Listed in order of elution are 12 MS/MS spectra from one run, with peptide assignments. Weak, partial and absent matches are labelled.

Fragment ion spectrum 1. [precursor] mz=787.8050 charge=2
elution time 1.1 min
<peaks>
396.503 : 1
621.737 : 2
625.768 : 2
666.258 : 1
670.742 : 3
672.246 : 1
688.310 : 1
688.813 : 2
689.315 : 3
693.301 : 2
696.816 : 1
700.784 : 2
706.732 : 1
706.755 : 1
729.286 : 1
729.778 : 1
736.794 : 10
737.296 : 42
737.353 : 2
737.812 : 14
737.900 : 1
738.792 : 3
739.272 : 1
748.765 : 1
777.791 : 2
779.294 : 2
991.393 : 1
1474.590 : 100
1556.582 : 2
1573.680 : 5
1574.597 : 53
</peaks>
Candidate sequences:
1. S[Phospho]HSSSASSAESQDSK	0.25
2. SHSSS[Phospho]ASSAESQDSK	0.10
3. SHSSSAS[Phospho]SAESQDSK	0.05
4. SHSSSASS[Phospho]AESQDSK	0.05
5. another sequence or form	0.55
Precursor neutral mass: 1573.595 Da
Peak assignments, taking the likeliest candidate:
<peaks>
396.503 : 1 ?
621.737 : 2 ?
625.768 : 2 ?
666.258 : 1 ?
670.742 : 3 ?
672.246 : 1 ?
688.310 : 1 ?
688.813 : 2 ?
689.315 : 3 ?
693.301 : 2 y(6)
696.816 : 1 ?
700.784 : 2 ?
706.732 : 1 ?
706.755 : 1 ?
729.286 : 1 ?
729.778 : 1 ?
736.794 : 10 ?
737.296 : 42 ?
737.353 : 2 ?
737.812 : 14 ?
737.900 : 1 ?
738.792 : 3 ?
739.272 : 1 ?
748.765 : 1 ?
777.791 : 2 ?
779.294 : 2 precursor-NH3++
991.393 : 1 ?
1474.590 : 100 ?
1556.582 : 2 ?
1573.680 : 5 ?
1574.597 : 53 precursor
</peaks>

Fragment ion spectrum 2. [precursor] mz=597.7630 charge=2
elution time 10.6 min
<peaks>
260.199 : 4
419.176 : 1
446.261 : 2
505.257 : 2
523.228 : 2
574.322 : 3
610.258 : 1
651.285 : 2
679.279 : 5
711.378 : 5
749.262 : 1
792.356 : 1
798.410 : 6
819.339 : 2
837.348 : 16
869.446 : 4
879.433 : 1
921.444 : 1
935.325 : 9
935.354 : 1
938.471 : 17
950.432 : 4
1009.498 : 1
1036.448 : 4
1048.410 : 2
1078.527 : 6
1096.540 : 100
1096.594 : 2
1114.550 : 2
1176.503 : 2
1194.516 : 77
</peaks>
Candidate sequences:
1. SAS[Phospho]ASHQADIK	0.98
Elemental formula: C45H76N15O21P | Precursor neutral mass: 1193.511 Da
Peak assignments:
<peaks>
260.199 : 4 y(2)
419.176 : 1 b(9)-H3PO4++
446.261 : 2 y(4)
505.257 : 2 y(10)-H3PO4++
523.228 : 2 b(6)-H3PO4
574.322 : 3 y(5)
610.258 : 1 ?
651.285 : 2 b(7)-H3PO4
679.279 : 5 ?
711.378 : 5 y(6)
749.262 : 1 b(7)
792.356 : 1 ?
798.410 : 6 y(7)
819.339 : 2 ?
837.348 : 16 b(9)-H3PO4
869.446 : 4 y(8)
879.433 : 1 ?
921.444 : 1 ?
935.325 : 9 b(9)
935.354 : 1 ?
938.471 : 17 y(9)-H3PO4
950.432 : 4 b(10)-H3PO4
1009.498 : 1 y(10)-H3PO4
1036.448 : 4 y(9)
1048.410 : 2 b(10)
1078.527 : 6 ?
1096.540 : 100 ?
1096.594 : 2 ?
1114.550 : 2 ?
1176.503 : 2 ?
1194.516 : 77 precursor
</peaks>

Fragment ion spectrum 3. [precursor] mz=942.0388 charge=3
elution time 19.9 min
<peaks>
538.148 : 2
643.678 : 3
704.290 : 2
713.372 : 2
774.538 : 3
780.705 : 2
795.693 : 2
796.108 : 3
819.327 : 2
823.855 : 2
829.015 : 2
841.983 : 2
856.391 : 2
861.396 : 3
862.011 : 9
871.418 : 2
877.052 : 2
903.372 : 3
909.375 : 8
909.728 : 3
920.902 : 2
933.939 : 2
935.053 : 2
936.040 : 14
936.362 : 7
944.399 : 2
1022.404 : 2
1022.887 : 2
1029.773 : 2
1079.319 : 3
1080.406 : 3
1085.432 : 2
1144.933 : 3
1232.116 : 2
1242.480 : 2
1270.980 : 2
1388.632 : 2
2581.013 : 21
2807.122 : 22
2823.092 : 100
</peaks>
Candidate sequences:
1. ENPPVEDS[Phospho]SDEDDKRNQGNLY[Phospho]DK	0.25
2. ENPPVEDSS[Phospho]DEDDKRNQGNLY[Phospho]DK	0.20
3. ENPPVEDS[Phospho]S[Phospho]DEDDKRNQGNLYDK	0.15
4. another sequence or form	0.40
Precursor neutral mass: 2823.095 Da
Peak assignments, taking the likeliest candidate:
<peaks>
538.148 : 2 ?
643.678 : 3 ?
704.290 : 2 ?
713.372 : 2 ?
774.538 : 3 ?
780.705 : 2 ?
795.693 : 2 ?
796.108 : 3 ?
819.327 : 2 ?
823.855 : 2 ?
829.015 : 2 ?
841.983 : 2 ?
856.391 : 2 ?
861.396 : 3 ?
862.011 : 9 ?
871.418 : 2 ?
877.052 : 2 ?
903.372 : 3 ?
909.375 : 8 precursor-H3PO4+++
909.728 : 3 ?
920.902 : 2 ?
933.939 : 2 ?
935.053 : 2 ?
936.040 : 14 precursor-H2O+++
936.362 : 7 precursor-NH3+++
944.399 : 2 ?
1022.404 : 2 y(16)++
1022.887 : 2 ?
1029.773 : 2 ?
1079.319 : 3 ?
1080.406 : 3 ?
1085.432 : 2 ?
1144.933 : 3 ?
1232.116 : 2 ?
1242.480 : 2 y(20)++
1270.980 : 2 ?
1388.632 : 2 ?
2581.013 : 21 y(21)
2807.122 : 22 ?
2823.092 : 100 ?
</peaks>

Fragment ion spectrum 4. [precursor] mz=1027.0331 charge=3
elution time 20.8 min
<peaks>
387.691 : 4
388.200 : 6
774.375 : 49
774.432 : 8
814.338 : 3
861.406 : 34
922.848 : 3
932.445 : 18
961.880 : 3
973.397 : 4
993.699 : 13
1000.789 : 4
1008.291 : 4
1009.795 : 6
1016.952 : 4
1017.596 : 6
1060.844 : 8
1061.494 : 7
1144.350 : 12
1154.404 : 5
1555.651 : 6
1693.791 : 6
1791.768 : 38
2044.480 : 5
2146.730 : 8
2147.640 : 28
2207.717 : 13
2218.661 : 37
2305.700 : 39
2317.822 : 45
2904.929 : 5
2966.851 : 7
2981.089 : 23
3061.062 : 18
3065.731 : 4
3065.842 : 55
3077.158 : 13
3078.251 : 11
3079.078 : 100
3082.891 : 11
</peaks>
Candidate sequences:
1. HDYDDS[Phospho]SEEQS[Phospho]AEDSYEASPGSETQR	0.10
2. HDYDDSS[Phospho]EEQS[Phospho]AEDSYEASPGSETQR	0.10
3. HDY[Phospho]DDS[Phospho]SEEQSAEDSYEASPGSETQR	0.10
4. HDY[Phospho]DDSS[Phospho]EEQSAEDSYEASPGSETQR	0.05
5. another sequence or form	0.65
Precursor neutral mass: 3078.077 Da
Peak assignments, taking the likeliest candidate:
<peaks>
387.691 : 4 y(7)++
388.200 : 6 ?
774.375 : 49 y(7)
774.432 : 8 ?
814.338 : 3 ?
861.406 : 34 y(8)
922.848 : 3 ?
932.445 : 18 y(9)
961.880 : 3 ?
973.397 : 4 ?
993.699 : 13 ?
1000.789 : 4 b(16)-H2O++
1008.291 : 4 ?
1009.795 : 6 b(16)++
1016.952 : 4 ?
1017.596 : 6 ?
1060.844 : 8 b(18)-H3PO4++
1061.494 : 7 y(10)
1144.350 : 12 b(19)-H2O++
1154.404 : 5 ?
1555.651 : 6 y(14)
1693.791 : 6 ?
1791.768 : 38 ?
2044.480 : 5 ?
2146.730 : 8 ?
2147.640 : 28 b(17)
2207.717 : 13 b(19)-H3PO4
2218.661 : 37 b(18)
2305.700 : 39 b(19)
2317.822 : 45 ?
2904.929 : 5 b(25)
2966.851 : 7 ?
2981.089 : 23 ?
3061.062 : 18 ?
3065.731 : 4 ?
3065.842 : 55 ?
3077.158 : 13 ?
3078.251 : 11 ?
3079.078 : 100 precursor
3082.891 : 11 ?
</peaks>

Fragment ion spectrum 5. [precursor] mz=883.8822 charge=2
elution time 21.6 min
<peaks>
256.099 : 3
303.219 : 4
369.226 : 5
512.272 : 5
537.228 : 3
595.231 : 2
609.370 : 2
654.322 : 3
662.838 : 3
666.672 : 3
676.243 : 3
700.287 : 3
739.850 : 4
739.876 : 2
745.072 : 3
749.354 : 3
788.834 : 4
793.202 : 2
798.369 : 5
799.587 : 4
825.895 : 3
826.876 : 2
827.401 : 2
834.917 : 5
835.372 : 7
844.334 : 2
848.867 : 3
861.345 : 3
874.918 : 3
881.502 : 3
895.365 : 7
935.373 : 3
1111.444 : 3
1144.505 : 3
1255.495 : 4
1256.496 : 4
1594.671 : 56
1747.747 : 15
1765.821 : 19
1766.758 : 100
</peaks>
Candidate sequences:
1. ATPELGSSENSASS[Phospho]PPR	0.75
2. ATPELGSSENSAS[Phospho]SPPR	0.15
3. another sequence or form	0.10
Precursor neutral mass: 1765.750 Da
Peak assignments, taking the likeliest candidate:
<peaks>
256.099 : 3 ?
303.219 : 4 ?
369.226 : 5 y(3)
512.272 : 5 b(5)
537.228 : 3 ?
595.231 : 2 ?
609.370 : 2 ?
654.322 : 3 ?
662.838 : 3 ?
666.672 : 3 ?
676.243 : 3 ?
700.287 : 3 ?
739.850 : 4 ?
739.876 : 2 ?
745.072 : 3 ?
749.354 : 3 ?
788.834 : 4 y(15)-H2O++
793.202 : 2 ?
798.369 : 5 ?
799.587 : 4 ?
825.895 : 3 ?
826.876 : 2 ?
827.401 : 2 ?
834.917 : 5 ?
835.372 : 7 ?
844.334 : 2 ?
848.867 : 3 ?
861.345 : 3 ?
874.918 : 3 ?
881.502 : 3 ?
895.365 : 7 y(8)
935.373 : 3 ?
1111.444 : 3 y(10)
1144.505 : 3 b(12)
1255.495 : 4 y(12)
1256.496 : 4 y(12) M+1
1594.671 : 56 y(15)
1747.747 : 15 ?
1765.821 : 19 ?
1766.758 : 100 precursor
</peaks>

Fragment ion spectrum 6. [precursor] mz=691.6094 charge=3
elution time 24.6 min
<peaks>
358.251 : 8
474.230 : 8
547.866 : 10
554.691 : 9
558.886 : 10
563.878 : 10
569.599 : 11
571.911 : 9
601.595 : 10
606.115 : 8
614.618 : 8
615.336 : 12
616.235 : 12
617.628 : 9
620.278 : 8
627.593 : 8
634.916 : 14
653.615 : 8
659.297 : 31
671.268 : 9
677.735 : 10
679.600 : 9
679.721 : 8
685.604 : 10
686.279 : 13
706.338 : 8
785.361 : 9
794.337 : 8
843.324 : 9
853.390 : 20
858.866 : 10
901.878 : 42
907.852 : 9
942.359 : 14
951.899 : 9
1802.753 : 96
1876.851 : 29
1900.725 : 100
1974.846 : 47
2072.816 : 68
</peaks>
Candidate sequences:
1. TAS[Phospho]ETRSEGS[Phospho]EYEEIPK	0.20
2. TASETRS[Phospho]EGS[Phospho]EYEEIPK	0.10
3. TASET[Phospho]RSEGS[Phospho]EYEEIPK	0.10
4. TAS[Phospho]ETRSEGSEY[Phospho]EEIPK	0.05
5. another sequence or form	0.55
Precursor neutral mass: 2071.806 Da
Peak assignments, taking the likeliest candidate:
<peaks>
358.251 : 8 ?
474.230 : 8 internal ETRS
547.866 : 10 ?
554.691 : 9 ?
558.886 : 10 ?
563.878 : 10 ?
569.599 : 11 ?
571.911 : 9 ?
601.595 : 10 ?
606.115 : 8 ?
614.618 : 8 ?
615.336 : 12 y(5)
616.235 : 12 ?
617.628 : 9 ?
620.278 : 8 ?
627.593 : 8 ?
634.916 : 14 ?
653.615 : 8 ?
659.297 : 31 ?
671.268 : 9 ?
677.735 : 10 ?
679.600 : 9 ?
679.721 : 8 ?
685.604 : 10 precursor-H2O+++
686.279 : 13 ?
706.338 : 8 ?
785.361 : 9 ?
794.337 : 8 y(13)-NH3++
843.324 : 9 ?
853.390 : 20 ?
858.866 : 10 y(14)-NH3++
901.878 : 42 y(15)-H3PO4++
907.852 : 9 ?
942.359 : 14 b(8)
951.899 : 9 ?
1802.753 : 96 y(15)-H3PO4
1876.851 : 29 ?
1900.725 : 100 y(15)
1974.846 : 47 ?
2072.816 : 68 precursor
</peaks>

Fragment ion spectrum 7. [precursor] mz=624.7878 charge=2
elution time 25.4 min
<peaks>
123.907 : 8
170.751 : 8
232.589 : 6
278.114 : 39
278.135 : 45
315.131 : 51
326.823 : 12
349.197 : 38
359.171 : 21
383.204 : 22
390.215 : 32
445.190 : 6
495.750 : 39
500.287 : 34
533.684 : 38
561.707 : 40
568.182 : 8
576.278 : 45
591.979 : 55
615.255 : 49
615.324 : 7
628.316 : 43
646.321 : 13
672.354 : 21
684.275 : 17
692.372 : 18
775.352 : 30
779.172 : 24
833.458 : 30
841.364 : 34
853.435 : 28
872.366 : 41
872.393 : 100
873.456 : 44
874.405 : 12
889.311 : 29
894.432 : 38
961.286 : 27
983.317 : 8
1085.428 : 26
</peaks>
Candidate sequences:
1. YNVPNSAIY[Phospho]K	0.90
Elemental formula: C54H82N13O19P | Precursor neutral mass: 1247.561 Da
Peak assignments:
<peaks>
123.907 : 8 ?
170.751 : 8 ?
232.589 : 6 ?
278.114 : 39 b(2)
278.135 : 45 ?
315.131 : 51 ?
326.823 : 12 ?
349.197 : 38 ?
359.171 : 21 b(3)-H2O
383.204 : 22 ?
390.215 : 32 ?
445.190 : 6 ?
495.750 : 39 ?
500.287 : 34 ?
533.684 : 38 ?
561.707 : 40 ?
568.182 : 8 ?
576.278 : 45 ?
591.979 : 55 ?
615.255 : 49 ?
615.324 : 7 ?
628.316 : 43 ?
646.321 : 13 ?
672.354 : 21 ?
684.275 : 17 ?
692.372 : 18 ?
775.352 : 30 y(6)
779.172 : 24 ?
833.458 : 30 ?
841.364 : 34 ?
853.435 : 28 ?
872.366 : 41 ?
872.393 : 100 y(7)
873.456 : 44 ?
874.405 : 12 ?
889.311 : 29 ?
894.432 : 38 ?
961.286 : 27 ?
983.317 : 8 ?
1085.428 : 26 b(9)-NH3
</peaks>

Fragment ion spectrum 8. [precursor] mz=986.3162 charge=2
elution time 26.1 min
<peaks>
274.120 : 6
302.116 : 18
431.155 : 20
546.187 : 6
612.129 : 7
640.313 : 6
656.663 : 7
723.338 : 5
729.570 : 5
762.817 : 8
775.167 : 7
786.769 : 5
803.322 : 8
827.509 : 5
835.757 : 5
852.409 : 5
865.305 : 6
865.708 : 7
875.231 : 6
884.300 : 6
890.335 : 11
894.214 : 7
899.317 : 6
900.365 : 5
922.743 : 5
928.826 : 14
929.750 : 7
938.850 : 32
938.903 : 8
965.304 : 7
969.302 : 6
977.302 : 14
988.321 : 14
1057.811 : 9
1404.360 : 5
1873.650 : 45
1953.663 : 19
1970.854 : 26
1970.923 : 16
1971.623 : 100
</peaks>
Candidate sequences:
1. DWEDDSDEDM[Oxidation]S[Phospho]NFDR	0.50
2. DWEDDS[Phospho]DEDM[Oxidation]SNFDR	0.35
Precursor neutral mass: 1970.618 Da
Peak assignments, taking the likeliest candidate:
<peaks>
274.120 : 6 a(2)
302.116 : 18 b(2)
431.155 : 20 b(3)
546.187 : 6 b(4)
612.129 : 7 ?
640.313 : 6 ?
656.663 : 7 ?
723.338 : 5 ?
729.570 : 5 ?
762.817 : 8 ?
775.167 : 7 ?
786.769 : 5 y(13)-H3PO4++
803.322 : 8 ?
827.509 : 5 ?
835.757 : 5 y(13)++
852.409 : 5 ?
865.305 : 6 y(6)
865.708 : 7 ?
875.231 : 6 ?
884.300 : 6 ?
890.335 : 11 ?
894.214 : 7 ?
899.317 : 6 ?
900.365 : 5 ?
922.743 : 5 ?
928.826 : 14 y(14)++
929.750 : 7 ?
938.850 : 32 ?
938.903 : 8 ?
965.304 : 7 ?
969.302 : 6 ?
977.302 : 14 precursor-H2O++
988.321 : 14 ?
1057.811 : 9 ?
1404.360 : 5 ?
1873.650 : 45 ?
1953.663 : 19 ?
1970.854 : 26 ?
1970.923 : 16 ?
1971.623 : 100 ?
</peaks>

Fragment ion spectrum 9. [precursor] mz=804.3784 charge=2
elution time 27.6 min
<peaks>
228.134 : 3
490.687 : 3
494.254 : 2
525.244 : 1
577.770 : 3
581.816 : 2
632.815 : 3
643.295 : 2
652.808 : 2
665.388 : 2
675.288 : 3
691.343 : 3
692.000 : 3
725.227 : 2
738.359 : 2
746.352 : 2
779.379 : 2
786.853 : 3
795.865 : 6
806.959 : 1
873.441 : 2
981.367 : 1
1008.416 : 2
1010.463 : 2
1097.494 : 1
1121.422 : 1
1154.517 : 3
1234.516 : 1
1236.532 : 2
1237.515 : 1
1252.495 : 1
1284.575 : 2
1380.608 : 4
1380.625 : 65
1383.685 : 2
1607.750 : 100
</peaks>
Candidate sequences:
1. NIPEGSHQY[Phospho]ELLK	0.60
2. NIPEGS[Phospho]HQYELLK	0.30
Precursor neutral mass: 1606.742 Da
Peak assignments, taking the likeliest candidate:
<peaks>
228.134 : 3 b(2)
490.687 : 3 ?
494.254 : 2 ?
525.244 : 1 ?
577.770 : 3 y(9)++
581.816 : 2 ?
632.815 : 3 ?
643.295 : 2 ?
652.808 : 2 ?
665.388 : 2 ?
675.288 : 3 ?
691.343 : 3 ?
692.000 : 3 ?
725.227 : 2 ?
738.359 : 2 y(12)-H2O++
746.352 : 2 ?
779.379 : 2 ?
786.853 : 3 ?
795.865 : 6 precursor-NH3++
806.959 : 1 ?
873.441 : 2 ?
981.367 : 1 ?
1008.416 : 2 ?
1010.463 : 2 y(7)
1097.494 : 1 y(8)
1121.422 : 1 ?
1154.517 : 3 y(9)
1234.516 : 1 ?
1236.532 : 2 ?
1237.515 : 1 ?
1252.495 : 1 ?
1284.575 : 2 ?
1380.608 : 4 ?
1380.625 : 65 y(11)
1383.685 : 2 ?
1607.750 : 100 precursor
</peaks>

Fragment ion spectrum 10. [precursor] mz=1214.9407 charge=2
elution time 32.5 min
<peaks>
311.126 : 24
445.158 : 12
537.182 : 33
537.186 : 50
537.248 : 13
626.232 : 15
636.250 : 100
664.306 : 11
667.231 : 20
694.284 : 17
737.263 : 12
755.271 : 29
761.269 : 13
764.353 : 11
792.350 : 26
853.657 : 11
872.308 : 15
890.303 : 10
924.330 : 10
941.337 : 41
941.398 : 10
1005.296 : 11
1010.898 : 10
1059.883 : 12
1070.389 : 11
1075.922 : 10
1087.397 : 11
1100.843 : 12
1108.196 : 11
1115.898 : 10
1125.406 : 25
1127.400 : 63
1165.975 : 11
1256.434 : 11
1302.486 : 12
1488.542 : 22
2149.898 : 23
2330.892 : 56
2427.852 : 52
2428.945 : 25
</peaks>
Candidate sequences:
1. DYEEVGVDS[Phospho]VEGEGEEEGEEY	0.99
Elemental formula: C97H138N21O50P | Precursor neutral mass: 2427.867 Da
Peak assignments:
<peaks>
311.126 : 24 y(2)
445.158 : 12 internal EGEE
537.182 : 33 b(4)
537.186 : 50 ?
537.248 : 13 ?
626.232 : 15 y(5)
636.250 : 100 b(5)
664.306 : 11 ?
667.231 : 20 ?
694.284 : 17 ?
737.263 : 12 y(6)-H2O
755.271 : 29 y(6)
761.269 : 13 ?
764.353 : 11 ?
792.350 : 26 b(7)
853.657 : 11 ?
872.308 : 15 ?
890.303 : 10 ?
924.330 : 10 ?
941.337 : 41 y(8)
941.398 : 10 ?
1005.296 : 11 ?
1010.898 : 10 ?
1059.883 : 12 ?
1070.389 : 11 y(9)
1075.922 : 10 ?
1087.397 : 11 ?
1100.843 : 12 ?
1108.196 : 11 ?
1115.898 : 10 ?
1125.406 : 25 ?
1127.400 : 63 y(10)
1165.975 : 11 ?
1256.434 : 11 y(11)
1302.486 : 12 b(11)
1488.542 : 22 b(13)
2149.898 : 23 ?
2330.892 : 56 ?
2427.852 : 52 ?
2428.945 : 25 ?
</peaks>

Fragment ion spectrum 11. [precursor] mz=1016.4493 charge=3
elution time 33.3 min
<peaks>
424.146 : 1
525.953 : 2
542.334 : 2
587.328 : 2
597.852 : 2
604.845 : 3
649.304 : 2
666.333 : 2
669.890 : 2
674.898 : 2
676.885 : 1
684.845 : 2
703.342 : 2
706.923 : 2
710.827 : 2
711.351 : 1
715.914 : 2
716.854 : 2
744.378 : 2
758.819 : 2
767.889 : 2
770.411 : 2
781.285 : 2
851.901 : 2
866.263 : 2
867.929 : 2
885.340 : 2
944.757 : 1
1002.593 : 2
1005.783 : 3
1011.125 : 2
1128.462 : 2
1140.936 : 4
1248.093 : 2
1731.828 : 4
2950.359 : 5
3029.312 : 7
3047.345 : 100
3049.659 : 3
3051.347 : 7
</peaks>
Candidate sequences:
1. TNS[Phospho]GISSASGGSTEPTTPDS[Phospho]ERPAQALLR	0.20
2. T[Phospho]NSGISSASGGSTEPTTPDS[Phospho]ERPAQALLR	0.15
3. TNSGIS[Phospho]SASGGSTEPTTPDS[Phospho]ERPAQALLR	0.05
4. another sequence or form	0.60
Precursor neutral mass: 3046.326 Da
Peak assignments, taking the likeliest candidate:
<peaks>
424.146 : 1 ?
525.953 : 2 ?
542.334 : 2 ?
587.328 : 2 ?
597.852 : 2 ?
604.845 : 3 ?
649.304 : 2 ?
666.333 : 2 ?
669.890 : 2 ?
674.898 : 2 ?
676.885 : 1 ?
684.845 : 2 ?
703.342 : 2 ?
706.923 : 2 ?
710.827 : 2 ?
711.351 : 1 ?
715.914 : 2 ?
716.854 : 2 y(12)++
744.378 : 2 ?
758.819 : 2 ?
767.889 : 2 ?
770.411 : 2 ?
781.285 : 2 b(8)-NH3
851.901 : 2 ?
866.263 : 2 ?
867.929 : 2 ?
885.340 : 2 b(9)
944.757 : 1 y(27)+++
1002.593 : 2 ?
1005.783 : 3 ?
1011.125 : 2 ?
1128.462 : 2 ?
1140.936 : 4 ?
1248.093 : 2 y(24)++
1731.828 : 4 y(15)
2950.359 : 5 ?
3029.312 : 7 ?
3047.345 : 100 precursor
3049.659 : 3 ?
3051.347 : 7 ?
</peaks>

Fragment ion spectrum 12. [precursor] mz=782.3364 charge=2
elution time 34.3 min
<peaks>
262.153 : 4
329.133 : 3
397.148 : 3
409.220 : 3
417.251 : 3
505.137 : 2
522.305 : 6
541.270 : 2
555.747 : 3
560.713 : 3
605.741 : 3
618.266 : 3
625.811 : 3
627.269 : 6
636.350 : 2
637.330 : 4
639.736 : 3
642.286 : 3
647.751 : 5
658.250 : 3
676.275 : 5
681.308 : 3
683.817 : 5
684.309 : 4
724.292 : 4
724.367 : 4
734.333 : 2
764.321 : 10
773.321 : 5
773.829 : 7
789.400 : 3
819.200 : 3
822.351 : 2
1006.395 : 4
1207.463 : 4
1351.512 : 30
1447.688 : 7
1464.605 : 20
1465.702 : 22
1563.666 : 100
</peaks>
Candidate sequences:
1. VLGSSNS[Phospho]DSDLFSR	0.90
Elemental formula: C61H99N18O28P | Precursor neutral mass: 1562.658 Da
Peak assignments:
<peaks>
262.153 : 4 y(2)
329.133 : 3 ?
397.148 : 3 ?
409.220 : 3 y(3)
417.251 : 3 ?
505.137 : 2 ?
522.305 : 6 y(4)
541.270 : 2 b(6)-NH3
555.747 : 3 ?
560.713 : 3 y(9)++
605.741 : 3 ?
618.266 : 3 ?
625.811 : 3 ?
627.269 : 6 y(12)-H3PO4++
636.350 : 2 ?
637.330 : 4 y(5)
639.736 : 3 ?
642.286 : 3 ?
647.751 : 5 y(11)++
658.250 : 3 ?
676.275 : 5 y(12)++
681.308 : 3 ?
683.817 : 5 y(13)-H3PO4++
684.309 : 4 ?
724.292 : 4 y(13)-NH3++
724.367 : 4 y(6)
734.333 : 2 ?
764.321 : 10 ?
773.321 : 5 precursor-H2O++
773.829 : 7 precursor-NH3++
789.400 : 3 ?
819.200 : 3 ?
822.351 : 2 y(7)-NH3
1006.395 : 4 y(8)
1207.463 : 4 y(10)
1351.512 : 30 y(12)
1447.688 : 7 ?
1464.605 : 20 y(13)
1465.702 : 22 ?
1563.666 : 100 precursor
</peaks>

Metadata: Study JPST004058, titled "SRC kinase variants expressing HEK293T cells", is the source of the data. The sample originates from Homo sapiens. Sample conditions: strain: HEK293T; material: cell lysate; extract: TiO2 phosphopeptide enrichment. Protein digestion was performed with trypsin.